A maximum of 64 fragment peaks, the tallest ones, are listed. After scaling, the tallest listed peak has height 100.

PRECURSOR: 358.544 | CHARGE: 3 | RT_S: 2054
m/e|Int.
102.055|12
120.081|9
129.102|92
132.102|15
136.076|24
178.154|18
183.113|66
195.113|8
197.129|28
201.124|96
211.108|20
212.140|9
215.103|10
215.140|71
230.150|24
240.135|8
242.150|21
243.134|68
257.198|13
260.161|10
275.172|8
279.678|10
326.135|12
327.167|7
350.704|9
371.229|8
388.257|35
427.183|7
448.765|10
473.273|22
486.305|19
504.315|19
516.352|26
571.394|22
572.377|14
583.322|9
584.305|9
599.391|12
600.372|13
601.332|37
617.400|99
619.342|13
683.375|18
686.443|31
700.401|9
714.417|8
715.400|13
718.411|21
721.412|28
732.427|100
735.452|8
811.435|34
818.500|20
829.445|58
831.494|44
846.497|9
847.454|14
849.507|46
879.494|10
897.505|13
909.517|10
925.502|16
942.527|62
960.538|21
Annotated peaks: 102.06 (Imm-E); 132.10 (y1); 215.14 (a2); 242.15 (y2-H2O); 243.13 (b2); 260.16 (y2); 371.23 (y3-NH3); 388.26 (y3); 473.27 (int DTKK); 486.31 (int TKKQ); 516.35 (y4); 599.39 (y5-H2O); 600.37 (y5-NH3); 617.40 (y5); 714.42 (y6-H2O); 715.40 (y6-NH3); 732.43 (y6); 831.49 (y7); 925.50 (b8-NH3); 942.53 (b8); 960.54 (y8)
Hits:
1. LEVDTKKQI - very high
Modified residues: none
Elemental formula: C47H84N12O16
Monoisotopic mass: 1072.6128 Da
Backbone bonds with an ion: 8 of 8
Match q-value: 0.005
From protein: Delta(24)-sterol reductase (DHCR24, Q15392)
Neutral mass: 1072.610 Da

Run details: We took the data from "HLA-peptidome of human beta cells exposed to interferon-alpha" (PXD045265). The sample comes from Homo sapiens. HLA-I immunoprecipitation with W6/32 antibody, peptides eluted in 10% acetic acid, fractionated by RP-HPLC (odd/even pools), analysed on Ultimate 3000 RSLCnano with Fusion Lumos, C18 column, DDA, label-free. Data were acquired on peptides that had not been treated with a protease.